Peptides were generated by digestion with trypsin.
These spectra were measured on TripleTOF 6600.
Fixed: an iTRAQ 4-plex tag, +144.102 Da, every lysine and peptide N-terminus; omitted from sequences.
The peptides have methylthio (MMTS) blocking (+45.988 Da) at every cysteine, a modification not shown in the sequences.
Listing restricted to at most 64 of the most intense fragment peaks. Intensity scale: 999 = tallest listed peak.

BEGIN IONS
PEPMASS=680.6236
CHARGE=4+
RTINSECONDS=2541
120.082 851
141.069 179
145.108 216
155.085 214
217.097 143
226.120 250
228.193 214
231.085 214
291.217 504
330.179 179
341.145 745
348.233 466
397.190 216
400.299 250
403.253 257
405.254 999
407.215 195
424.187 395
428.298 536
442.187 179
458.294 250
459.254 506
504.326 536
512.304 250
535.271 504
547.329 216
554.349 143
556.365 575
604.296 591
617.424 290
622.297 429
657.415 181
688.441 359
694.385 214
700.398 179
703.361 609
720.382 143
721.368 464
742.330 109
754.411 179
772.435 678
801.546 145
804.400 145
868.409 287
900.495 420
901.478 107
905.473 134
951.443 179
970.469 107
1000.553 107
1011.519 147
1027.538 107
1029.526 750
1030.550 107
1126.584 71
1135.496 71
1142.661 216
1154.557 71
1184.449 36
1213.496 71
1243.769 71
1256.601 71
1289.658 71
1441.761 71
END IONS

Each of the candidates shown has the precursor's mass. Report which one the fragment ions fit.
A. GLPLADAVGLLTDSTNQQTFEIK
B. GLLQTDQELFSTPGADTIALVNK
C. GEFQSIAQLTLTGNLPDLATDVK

Option B: GLLQTDQELFSTPGADTIALVNK.

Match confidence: very high
Peak identities:
120.08,immonium F
226.12,int PGA
291.22,y1
341.15,int PGAD
400.30,a3
405.25,y2
428.30,b3
504.33,y3
556.37,b4
657.42,b5
688.44,y5
754.41,b6-H2O
772.44,b6
801.55,y6
900.50,b7
901.48,y16-H2O 2+
1011.52,b8-H2O
1029.53,b8